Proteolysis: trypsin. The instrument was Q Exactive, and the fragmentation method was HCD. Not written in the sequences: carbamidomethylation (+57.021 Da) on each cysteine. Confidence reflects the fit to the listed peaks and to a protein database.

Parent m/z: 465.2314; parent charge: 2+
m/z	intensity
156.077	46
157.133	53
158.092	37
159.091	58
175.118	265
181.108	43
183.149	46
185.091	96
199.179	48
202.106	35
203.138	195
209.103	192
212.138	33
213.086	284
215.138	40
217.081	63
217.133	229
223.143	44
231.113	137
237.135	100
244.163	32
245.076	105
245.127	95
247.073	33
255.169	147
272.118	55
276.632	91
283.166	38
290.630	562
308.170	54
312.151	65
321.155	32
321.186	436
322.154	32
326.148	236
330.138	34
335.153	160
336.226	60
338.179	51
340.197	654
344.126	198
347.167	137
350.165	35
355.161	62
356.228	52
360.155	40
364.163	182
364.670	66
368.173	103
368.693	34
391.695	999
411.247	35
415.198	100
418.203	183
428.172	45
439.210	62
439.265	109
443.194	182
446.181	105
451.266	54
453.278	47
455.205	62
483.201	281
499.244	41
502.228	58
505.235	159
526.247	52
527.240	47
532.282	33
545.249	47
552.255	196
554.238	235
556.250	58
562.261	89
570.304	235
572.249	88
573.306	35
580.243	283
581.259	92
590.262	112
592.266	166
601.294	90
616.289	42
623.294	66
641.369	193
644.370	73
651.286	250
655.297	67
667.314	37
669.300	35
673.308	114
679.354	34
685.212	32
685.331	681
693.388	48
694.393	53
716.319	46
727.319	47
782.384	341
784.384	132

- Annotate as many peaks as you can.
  {"203.14": "y2", "340.20": "y3", "439.27": "y4", "570.30": "y5", "685.33": "y6", "782.38": "y7", "391.70": "y7^2+", "245.13": "b2", "360.16": "b3", "590.26": "b5", "727.32": "b6", "364.16": "b6^2+", "667.31": "y6-18", "572.25": "b5-18", "355.16": "b6-18^2+", "217.13": "a2", "308.17": "VHA internal", "344.13": "PDM internal", "368.17": "MVH internal", "439.21": "MVHA internal", "443.19": "PDMV internal", "483.20": "DMVH internal", "651.29": "PDMVHA internal"}

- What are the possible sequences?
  {"FPDMVHAL": "99%"}

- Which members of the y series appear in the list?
  y2, y3, y4, y5, y6 and y7.

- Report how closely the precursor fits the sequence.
  The theoretical m/z is 465.2311, which gives an error of +0.6 ppm.

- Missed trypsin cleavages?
  Zero missed sites.